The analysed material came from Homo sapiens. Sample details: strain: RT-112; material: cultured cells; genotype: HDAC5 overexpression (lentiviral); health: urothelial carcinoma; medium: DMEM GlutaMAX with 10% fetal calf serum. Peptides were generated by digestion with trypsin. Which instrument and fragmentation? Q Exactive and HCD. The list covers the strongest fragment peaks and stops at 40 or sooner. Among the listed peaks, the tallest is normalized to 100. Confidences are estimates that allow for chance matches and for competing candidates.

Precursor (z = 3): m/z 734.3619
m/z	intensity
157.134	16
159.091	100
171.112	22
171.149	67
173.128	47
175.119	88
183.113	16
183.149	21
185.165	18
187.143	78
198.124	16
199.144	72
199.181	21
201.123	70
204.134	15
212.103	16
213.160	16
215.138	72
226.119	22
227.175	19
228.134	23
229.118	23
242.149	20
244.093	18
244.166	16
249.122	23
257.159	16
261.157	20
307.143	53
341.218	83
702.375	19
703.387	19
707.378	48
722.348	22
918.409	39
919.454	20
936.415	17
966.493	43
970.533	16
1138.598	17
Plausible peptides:
#1 [Carbamidomethyl]-VGSHPEGGASWLSTAANFLSR (0.15)
#2 VGSH[Carbamidomethyl]PEGGASWLSTAANFLSR (0.15)
#3 anything else (0.70)
Same sequence; the site is what is uncertain.
Ions assigned (best match): immonium W (159.091), y(1) (175.119), int. EGG (244.093), y(6) (707.378), b(10)-H2O (918.409), b(10) (936.415), y(9) (966.493)